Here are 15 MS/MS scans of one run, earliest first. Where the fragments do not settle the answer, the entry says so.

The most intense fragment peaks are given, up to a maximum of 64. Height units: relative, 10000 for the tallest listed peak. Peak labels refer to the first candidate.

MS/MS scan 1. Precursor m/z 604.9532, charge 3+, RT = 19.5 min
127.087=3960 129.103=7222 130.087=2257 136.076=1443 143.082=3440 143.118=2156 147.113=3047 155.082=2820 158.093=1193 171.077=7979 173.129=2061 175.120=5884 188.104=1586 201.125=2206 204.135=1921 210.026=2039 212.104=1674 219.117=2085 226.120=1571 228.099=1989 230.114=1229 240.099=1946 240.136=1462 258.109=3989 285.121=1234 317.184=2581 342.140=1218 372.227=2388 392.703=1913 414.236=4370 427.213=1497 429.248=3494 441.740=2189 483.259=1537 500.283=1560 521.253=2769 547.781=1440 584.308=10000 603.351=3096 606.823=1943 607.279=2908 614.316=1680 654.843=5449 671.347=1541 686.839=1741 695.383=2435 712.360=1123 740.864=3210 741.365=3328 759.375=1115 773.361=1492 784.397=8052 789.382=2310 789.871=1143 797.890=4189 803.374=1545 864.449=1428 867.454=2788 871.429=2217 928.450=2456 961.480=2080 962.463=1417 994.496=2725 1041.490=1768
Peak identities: no ion series assigned
Potential peptides: no confident match
Measured neutral mass: 1811.838 Da

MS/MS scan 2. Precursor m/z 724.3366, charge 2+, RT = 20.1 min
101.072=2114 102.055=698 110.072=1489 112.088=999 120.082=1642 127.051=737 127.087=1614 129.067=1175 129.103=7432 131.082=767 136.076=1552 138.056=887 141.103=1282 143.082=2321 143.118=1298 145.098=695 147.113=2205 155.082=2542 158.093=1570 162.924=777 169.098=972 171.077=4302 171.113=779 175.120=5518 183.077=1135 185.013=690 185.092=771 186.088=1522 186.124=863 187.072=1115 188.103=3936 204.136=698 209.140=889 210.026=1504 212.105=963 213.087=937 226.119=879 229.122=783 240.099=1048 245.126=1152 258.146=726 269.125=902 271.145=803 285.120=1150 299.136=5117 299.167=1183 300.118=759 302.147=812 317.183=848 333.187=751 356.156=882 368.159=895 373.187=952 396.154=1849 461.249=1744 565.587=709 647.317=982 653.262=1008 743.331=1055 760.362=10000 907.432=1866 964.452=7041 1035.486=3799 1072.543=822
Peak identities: y7 (760.362); y9 (964.452); y1 (175.120); internal P(ox)GQ (299.136); y10 (1035.486); immonium Q (101.072); y8 (907.432); b5-NH3 (396.154); y4 (461.249); immonium F (120.082); y1-NH3 (158.093); b4 (285.120); y7-NH3 (743.331); immonium R-NH3 (112.088); y6 (647.317); internal GP(ox)GQ (356.156); internal P(ox)GE (300.118); y3 (333.187); immonium E (102.055)
Potential peptides:
- GGP(ox)GQAGFP(ox)GEQGTR (65%)
Measured neutral mass: 1446.659 Da

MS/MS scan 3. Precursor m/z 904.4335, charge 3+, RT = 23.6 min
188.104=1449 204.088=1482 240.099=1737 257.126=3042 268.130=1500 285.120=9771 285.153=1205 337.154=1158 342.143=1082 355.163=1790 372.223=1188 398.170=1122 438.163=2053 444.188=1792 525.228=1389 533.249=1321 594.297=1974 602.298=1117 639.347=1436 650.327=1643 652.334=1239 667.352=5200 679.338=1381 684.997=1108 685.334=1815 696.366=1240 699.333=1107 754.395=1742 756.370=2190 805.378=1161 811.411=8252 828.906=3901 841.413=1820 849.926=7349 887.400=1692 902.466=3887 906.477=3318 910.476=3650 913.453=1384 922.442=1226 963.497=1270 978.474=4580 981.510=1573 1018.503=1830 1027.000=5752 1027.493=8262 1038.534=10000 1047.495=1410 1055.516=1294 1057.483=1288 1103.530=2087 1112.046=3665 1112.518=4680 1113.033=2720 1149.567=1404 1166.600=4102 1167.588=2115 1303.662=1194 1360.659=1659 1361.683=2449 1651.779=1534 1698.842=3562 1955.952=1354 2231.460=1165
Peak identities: y12 (1038.534); internal P(ox)GN (285.120); y23^2+ iso1 (1027.493); y9 (811.411); y19^2+ (849.926); y23^2+ (1027.000); y7 (667.352); y22^2+ (978.474); y13 (1166.600); y25^2+ (1112.046); y10 (910.476); y19 (1698.842); internal QGA (257.126); y17-NH3^2+ (756.370); y25-NH3^2+ (1103.530); y23-NH3^2+ (1018.503); y19-NH3^2+ (841.413); internal PP(ox)GS (355.163); y8 (754.395); y15 (1360.659); y7-NH3 (650.327); y11 (981.510); internal P(ox)GP (268.130); y13-NH3 (1149.567); y21-NH3^2+ (913.453); y22 (1955.952); internal P(ox)GPAGH (533.249); y24^2+ (1055.516); y11-H2O (963.497); y14^2+ (652.334); y14 (1303.662); internal P(ox)GNP(ox) (398.170); internal GNP(ox)G (342.143)
Potential peptides:
- GFP(ox)GNP(ox)GPP(ox)GSP(ox)GPAGHQGAVGSP(ox)GPAGPR (30%)
Measured neutral mass: 2710.279 Da

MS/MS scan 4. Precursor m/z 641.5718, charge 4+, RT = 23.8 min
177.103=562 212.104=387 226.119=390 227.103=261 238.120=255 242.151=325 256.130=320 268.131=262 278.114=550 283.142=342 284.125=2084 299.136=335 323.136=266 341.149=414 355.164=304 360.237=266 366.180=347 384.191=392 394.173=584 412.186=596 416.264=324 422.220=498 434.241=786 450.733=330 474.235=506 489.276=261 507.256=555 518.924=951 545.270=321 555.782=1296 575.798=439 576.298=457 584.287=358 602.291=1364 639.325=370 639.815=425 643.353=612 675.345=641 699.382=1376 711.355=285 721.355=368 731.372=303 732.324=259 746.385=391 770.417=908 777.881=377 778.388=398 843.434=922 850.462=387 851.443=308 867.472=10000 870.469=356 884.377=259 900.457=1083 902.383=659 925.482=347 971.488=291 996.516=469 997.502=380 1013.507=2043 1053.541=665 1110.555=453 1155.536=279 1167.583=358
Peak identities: no ion series assigned
Potential peptides: no confident match
Measured neutral mass: 2562.258 Da

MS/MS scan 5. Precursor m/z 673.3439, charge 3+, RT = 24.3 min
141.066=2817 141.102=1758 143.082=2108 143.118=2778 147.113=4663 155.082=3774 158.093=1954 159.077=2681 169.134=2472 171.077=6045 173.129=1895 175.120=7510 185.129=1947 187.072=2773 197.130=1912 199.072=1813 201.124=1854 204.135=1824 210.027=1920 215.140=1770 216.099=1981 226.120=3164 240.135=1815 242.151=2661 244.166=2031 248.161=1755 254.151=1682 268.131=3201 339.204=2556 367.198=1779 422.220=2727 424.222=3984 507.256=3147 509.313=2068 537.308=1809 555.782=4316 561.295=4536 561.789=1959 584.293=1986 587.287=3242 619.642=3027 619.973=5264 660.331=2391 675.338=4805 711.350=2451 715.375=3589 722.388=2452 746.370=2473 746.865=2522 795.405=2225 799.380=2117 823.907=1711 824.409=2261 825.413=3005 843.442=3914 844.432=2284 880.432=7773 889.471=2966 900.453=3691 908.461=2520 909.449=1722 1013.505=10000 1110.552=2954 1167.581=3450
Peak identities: y10 (1013.505); y1 (175.120); y6 (675.338); y11^2+ (555.782); internal P(ox)GPVG (424.222); y8 (843.442); y9 (900.453); y12 (1167.581); internal P(ox)GP (268.131); internal GPA (226.120); y10^2+ (507.256); y8-H2O (825.413); y11 (1110.552); b2 (187.072); y8^2+ (422.220); a2 (159.077); b10 (908.461); y7 (746.370); y12^2+ (584.293); y1-NH3 (158.093); internal P(ox)GPVGI (537.308); internal P(ox)GPV (367.198); internal GPV (254.151)
Potential peptides:
- GEP(ox)GPVGIQGPP(ox)GPAGEEGKR (35%)
Measured neutral mass: 2017.010 Da

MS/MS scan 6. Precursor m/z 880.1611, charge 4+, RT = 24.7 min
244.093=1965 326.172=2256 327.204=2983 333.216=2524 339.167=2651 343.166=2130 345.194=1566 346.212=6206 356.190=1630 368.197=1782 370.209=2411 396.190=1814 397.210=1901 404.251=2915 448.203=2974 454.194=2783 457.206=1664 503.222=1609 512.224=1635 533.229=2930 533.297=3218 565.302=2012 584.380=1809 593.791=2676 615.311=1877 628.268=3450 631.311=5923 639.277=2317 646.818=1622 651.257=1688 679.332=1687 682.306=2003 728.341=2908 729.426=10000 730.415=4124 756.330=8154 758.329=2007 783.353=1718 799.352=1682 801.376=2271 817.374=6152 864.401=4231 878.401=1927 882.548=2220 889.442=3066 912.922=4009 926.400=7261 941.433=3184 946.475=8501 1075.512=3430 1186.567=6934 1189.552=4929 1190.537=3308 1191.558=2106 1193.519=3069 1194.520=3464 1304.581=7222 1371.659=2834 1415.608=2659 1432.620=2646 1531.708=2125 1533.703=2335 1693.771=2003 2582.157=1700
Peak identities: b8 (756.330); b10 (926.400); y13 (1186.567); y4 (346.212); y9 (817.374); y7 (631.311); y19^2+ (864.401); y20^2+ (912.922); b13 iso1 (1194.520); internal P(ox)GDRGE (628.268); y21^2+ (941.433); b13 (1193.519); y15 (1371.659); internal PP(ox)GAD (454.194); y13^2+ (593.791); internal P(ox)GPA (339.167); internal P(ox)GAK (370.209); y27^2+ (1191.558); b19 (1693.771); internal GAD (244.093); y13^3+ (396.190); b17^2+ (783.353); y9-H2O (799.352); b11^2+ (512.224); b11-H2O^2+ (503.222)
Potential peptides:
- GAP(ox)GDRGEP(ox)GPP(ox)GPAGFAGPP(ox)GADGQP(ox)GAKGEP(ox)GDAGAK (40%)
Measured neutral mass: 3516.615 Da

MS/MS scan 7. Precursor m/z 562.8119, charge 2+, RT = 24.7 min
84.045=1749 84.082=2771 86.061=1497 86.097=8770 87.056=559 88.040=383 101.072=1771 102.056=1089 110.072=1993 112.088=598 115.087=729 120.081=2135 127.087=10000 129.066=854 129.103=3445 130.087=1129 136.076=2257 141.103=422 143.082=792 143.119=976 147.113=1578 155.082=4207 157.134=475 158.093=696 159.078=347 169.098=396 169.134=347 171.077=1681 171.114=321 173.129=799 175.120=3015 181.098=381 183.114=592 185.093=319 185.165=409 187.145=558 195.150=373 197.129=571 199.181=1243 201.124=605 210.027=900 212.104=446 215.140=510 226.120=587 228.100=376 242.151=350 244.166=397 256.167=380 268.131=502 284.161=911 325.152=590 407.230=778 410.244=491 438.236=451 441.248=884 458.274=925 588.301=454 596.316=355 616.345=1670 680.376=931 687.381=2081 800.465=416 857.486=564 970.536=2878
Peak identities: a2 (127.087); immonium L/I (86.097); b2 (155.082); y1 (175.120); y10 (970.536); y7 (687.381); internal AG-CO (101.072); internal P(ox)G (171.077); y6 (616.345); internal GL-CO (143.119); y4 (458.274); internal P(ox)GL (284.161); y4-NH3 (441.248); internal AG (129.066); internal P(ox)G-CO (143.082); y1-NH3 (158.093); immonium R-NH3 (112.088); b4 (325.152); y9 (857.486); b3 (268.131); a5 (410.244); b5 (438.236); y8 (800.465); internal GLA (242.151); internal GT (159.078); internal GL (171.114)
Potential peptides:
- GPP(ox)GLAGTP(ox)GLR (75%)
Measured neutral mass: 1123.609 Da

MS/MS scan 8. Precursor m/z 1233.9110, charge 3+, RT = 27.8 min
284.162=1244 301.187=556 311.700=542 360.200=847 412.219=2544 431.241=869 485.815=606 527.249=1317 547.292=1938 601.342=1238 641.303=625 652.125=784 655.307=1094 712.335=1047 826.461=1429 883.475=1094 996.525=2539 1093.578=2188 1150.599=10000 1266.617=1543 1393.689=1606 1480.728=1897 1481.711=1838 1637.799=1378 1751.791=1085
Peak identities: y12 (1150.599); internal P(ox)GLQ (412.219); y10 (996.525); y11 (1093.578); y11^2+ (547.292); y16 (1480.728); y15 (1393.689); y8 (826.461); b6 (527.249); internal P(ox)GL (284.162); y6 (601.342); b7 (655.307); y9 (883.475); b8 (712.335); y4 (431.241); y3 (360.200)
Potential peptides:
- AGDP(ox)GLQGP(ox)AGPP(ox)GEKGEP(ox)GDDGVSGADGPP(ox)GPQGLAGQR (20%)
- AGDP(ox)GLQGPAGP(ox)P(ox)GEKGEP(ox)GDDGVSGADGPP(ox)GPQGLAGQR (20%)
Positional isomers that this scan does not fully resolve.
Measured neutral mass: 3698.711 Da

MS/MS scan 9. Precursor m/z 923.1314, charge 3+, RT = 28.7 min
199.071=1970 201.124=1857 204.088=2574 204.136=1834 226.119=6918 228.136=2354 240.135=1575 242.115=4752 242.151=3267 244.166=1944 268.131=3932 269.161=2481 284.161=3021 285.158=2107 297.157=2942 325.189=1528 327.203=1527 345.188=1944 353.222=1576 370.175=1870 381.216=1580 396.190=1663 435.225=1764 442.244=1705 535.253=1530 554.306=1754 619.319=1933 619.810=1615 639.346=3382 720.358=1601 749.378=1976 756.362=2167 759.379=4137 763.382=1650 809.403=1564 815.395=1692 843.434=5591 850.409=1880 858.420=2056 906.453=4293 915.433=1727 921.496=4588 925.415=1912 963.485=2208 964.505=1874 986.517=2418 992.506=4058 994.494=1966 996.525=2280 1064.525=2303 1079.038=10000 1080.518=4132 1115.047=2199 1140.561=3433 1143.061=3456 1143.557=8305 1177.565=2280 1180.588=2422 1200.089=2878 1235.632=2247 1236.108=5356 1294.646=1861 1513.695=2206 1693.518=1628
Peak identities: no ion series assigned
Potential peptides: no reliable match
Measured neutral mass: 2766.372 Da

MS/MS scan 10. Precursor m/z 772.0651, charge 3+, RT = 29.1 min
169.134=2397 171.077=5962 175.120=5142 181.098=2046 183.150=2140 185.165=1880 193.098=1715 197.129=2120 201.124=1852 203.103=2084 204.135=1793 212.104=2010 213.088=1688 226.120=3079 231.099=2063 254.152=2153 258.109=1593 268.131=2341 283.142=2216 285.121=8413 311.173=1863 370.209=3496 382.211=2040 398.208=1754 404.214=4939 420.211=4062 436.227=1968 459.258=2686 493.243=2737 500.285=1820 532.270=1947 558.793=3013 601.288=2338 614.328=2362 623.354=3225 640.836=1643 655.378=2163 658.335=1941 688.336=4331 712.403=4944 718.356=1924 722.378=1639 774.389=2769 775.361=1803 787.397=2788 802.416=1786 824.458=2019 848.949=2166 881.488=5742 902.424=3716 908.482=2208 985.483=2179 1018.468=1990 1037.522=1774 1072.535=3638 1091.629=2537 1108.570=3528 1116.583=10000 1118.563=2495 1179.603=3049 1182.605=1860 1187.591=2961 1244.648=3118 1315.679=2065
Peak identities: y12 (1116.583); internal P(ox)GN (285.121); y8 (712.403); y14 (1244.648); y12^2+ (558.793); y5 (459.258); internal P(ox)GP (268.131); y20^2+ (848.949); y7 (655.378); internal GPV (254.152); y15 (1315.679); internal NIGP (382.211); y15^2+ (658.335); internal GPVG (311.173); y2 (204.135); internal P(ox)GNI (398.208); a2 (193.098); y17^2+ (722.378)
Potential peptides:
- GYP(ox)GNIGPVGAAGAP(ox)GPHGPVGPTGK (35%)
Measured neutral mass: 2313.173 Da

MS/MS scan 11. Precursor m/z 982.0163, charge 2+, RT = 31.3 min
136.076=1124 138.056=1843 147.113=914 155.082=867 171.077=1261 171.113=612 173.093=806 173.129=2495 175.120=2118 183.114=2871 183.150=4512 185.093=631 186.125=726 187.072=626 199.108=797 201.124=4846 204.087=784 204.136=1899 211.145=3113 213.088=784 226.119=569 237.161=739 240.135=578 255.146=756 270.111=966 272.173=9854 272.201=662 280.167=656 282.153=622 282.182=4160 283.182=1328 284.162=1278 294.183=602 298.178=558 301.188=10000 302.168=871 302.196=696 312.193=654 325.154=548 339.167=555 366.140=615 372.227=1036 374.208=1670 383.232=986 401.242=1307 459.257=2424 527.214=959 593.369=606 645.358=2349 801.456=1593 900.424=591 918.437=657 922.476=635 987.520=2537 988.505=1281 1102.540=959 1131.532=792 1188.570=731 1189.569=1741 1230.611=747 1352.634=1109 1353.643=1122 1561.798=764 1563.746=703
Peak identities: y3 (301.188); b2 (201.124); internal PI-CO (183.150); b3-H2O (282.182); internal PI (211.145); b2-H2O (183.114); y11 (987.520); a2 (173.129); y5 (459.257); y7 (645.358); y2 (204.136); y13 (1189.569); internal PIY (374.208); y9 (801.456); b4 (401.242); y3-NH3 (284.162); immonium Y (136.076); y14 iso1 (1353.643); y14 (1352.634); y4 (372.227); b4-H2O (383.232); y12 (1102.540); y1 (147.113); internal PG (155.082); internal TP (199.108); y2-H2O (186.125); a3 (272.201); internal VTP-H2O (280.167); internal TPI (312.193); internal GE (187.072); internal TP-CO (171.113); b6-H2O (593.369); internal TPI-H2O (294.183); internal APG (226.119); internal VTP (298.178)
Potential peptides:
- VTVTPIYSN(deam)GEGVSVSAPGK (95%)
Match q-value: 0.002
Measured neutral mass: 1962.018 Da

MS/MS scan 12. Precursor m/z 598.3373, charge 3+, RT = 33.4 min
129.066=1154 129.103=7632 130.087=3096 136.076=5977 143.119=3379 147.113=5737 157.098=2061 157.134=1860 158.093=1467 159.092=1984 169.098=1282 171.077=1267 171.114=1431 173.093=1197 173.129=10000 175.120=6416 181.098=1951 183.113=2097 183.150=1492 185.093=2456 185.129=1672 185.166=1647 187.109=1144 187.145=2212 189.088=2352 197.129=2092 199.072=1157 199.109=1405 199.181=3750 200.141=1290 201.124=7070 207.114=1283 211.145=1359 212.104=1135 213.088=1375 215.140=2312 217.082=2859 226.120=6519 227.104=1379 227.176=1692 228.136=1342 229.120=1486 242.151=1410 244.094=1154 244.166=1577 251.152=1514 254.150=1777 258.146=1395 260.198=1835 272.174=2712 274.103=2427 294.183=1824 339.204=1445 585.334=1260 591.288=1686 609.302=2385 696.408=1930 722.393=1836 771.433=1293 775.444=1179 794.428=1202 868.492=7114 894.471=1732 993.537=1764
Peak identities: a2 (173.129); y1-H2O (129.103); y8 (868.492); b2 (201.124); y1 (147.113); y1-NH3 (130.087); internal SEG (274.103); internal PSVSTH (609.302); b2-H2O (183.113); y2 (260.198); internal LPQ (339.204); y7 (771.433); y5 (585.334)
Potential peptides:
- SLSEGLPQIPSVSTHIK (85%)
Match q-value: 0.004
Measured neutral mass: 1791.990 Da

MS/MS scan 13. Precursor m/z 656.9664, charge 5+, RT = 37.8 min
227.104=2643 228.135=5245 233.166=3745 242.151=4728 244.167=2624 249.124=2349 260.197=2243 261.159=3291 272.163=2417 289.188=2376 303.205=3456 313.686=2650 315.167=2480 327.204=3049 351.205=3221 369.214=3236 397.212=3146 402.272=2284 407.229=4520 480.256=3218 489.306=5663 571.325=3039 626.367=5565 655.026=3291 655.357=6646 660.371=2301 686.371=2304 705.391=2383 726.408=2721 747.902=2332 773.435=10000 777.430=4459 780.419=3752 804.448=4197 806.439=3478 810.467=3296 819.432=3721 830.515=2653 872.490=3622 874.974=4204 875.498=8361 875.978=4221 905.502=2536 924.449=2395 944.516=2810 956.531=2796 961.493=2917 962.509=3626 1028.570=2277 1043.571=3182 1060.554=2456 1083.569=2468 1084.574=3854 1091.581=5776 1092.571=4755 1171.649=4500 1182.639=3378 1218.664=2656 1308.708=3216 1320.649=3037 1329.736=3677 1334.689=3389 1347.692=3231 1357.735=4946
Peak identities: y7 (773.435); y5 (489.306); y6 (626.367); b2 (228.135); y13 (1347.692); b4-NH3 (397.212); y9-NH3 (956.531); y12 (1218.664); y6^2+ (313.686); b3 (315.167); y3-NH3 (272.163); y3 (289.188); y4 (402.272)
Potential peptides:
- LNSVQSTERPLFLVHPIEGSTTVFHSLAAK as its M+2 isotope (90%)
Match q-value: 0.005
Measured neutral mass: 3279.796 Da (M+2 peak)

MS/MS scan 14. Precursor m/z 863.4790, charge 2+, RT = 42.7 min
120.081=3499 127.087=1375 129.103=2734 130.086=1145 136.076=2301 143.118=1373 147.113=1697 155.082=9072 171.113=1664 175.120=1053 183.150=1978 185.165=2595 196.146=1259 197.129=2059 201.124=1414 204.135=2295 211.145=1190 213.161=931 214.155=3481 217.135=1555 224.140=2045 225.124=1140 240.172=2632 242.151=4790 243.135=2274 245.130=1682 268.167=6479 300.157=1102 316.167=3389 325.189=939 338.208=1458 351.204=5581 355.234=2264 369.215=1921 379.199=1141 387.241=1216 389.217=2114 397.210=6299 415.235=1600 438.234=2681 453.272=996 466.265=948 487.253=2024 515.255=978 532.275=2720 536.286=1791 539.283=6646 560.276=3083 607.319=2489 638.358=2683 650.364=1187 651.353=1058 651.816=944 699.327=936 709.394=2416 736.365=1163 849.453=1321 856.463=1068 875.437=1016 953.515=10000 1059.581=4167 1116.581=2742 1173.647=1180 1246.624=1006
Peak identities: y9 (953.515); y5 (539.283); internal LPG (268.167); internal PGLE (397.210); y3 (351.204); immonium F (120.081); internal PFA (316.167); internal PGLEY (560.276); y10 (1116.581); y1-H2O (129.103); y6 (638.358); y4 (438.234); a2 (185.165); y7 (709.394); immonium Y (136.076); y2 (204.135); y1 (147.113); internal PFAV (415.235); y1-NH3 (130.086); internal GLE (300.157); y8 (856.463); b2 (213.161)
Potential peptides:
- VLPGLEYPFAVTSFGK as its M+1 isotope (99%)
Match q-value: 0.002
Measured neutral mass: 1724.943 Da (M+1 peak)

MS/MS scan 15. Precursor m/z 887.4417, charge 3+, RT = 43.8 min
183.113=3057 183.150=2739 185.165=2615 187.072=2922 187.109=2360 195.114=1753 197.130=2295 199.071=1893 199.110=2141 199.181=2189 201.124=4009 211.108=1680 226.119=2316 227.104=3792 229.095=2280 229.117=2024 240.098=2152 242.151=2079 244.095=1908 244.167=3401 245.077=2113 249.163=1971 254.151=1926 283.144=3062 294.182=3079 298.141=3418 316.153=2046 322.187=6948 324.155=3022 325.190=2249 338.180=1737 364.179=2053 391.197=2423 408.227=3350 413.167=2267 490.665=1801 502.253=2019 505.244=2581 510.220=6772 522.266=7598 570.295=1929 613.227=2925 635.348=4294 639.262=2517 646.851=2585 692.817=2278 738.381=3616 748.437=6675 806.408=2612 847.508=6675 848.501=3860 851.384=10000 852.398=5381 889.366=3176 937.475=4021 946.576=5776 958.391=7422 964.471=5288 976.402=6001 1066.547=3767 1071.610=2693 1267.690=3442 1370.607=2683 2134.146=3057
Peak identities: y4 (522.266); b9-H2O (958.391); internal PPEAD (510.220); y6 (748.437); y7 (847.508); b9 (976.402); y8 (946.576); y5 (635.348); internal PEA (298.141); y3 (408.227); b8 (889.366); y2 (294.182); internal PPE (324.155); b13 (1370.607); y4-NH3 (505.244); internal PPEADE (639.262); y3-NH3 (391.197); internal PEAD (413.167); a2 (249.163)
Potential peptides:
- IYSHDGTDSPPEADEVVVILNNFK as its M+1 isotope (90%)
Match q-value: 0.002
Measured neutral mass: 2659.303 Da (M+1 peak)

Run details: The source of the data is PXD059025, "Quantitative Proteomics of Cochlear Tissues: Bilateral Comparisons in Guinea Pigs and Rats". Species in the dataset: Rattus norvegicus and Cavia porcellus. Sample details: run type: fraction series; material: cochlea (whole tissue); health: healthy; extract: SDS-PAGE in-gel trypsin digest; fraction: gel slice 2. Peptides were produced with trypsin as the protease. Fragmentation was carried out by HCD, with Q Exactive as the instrument.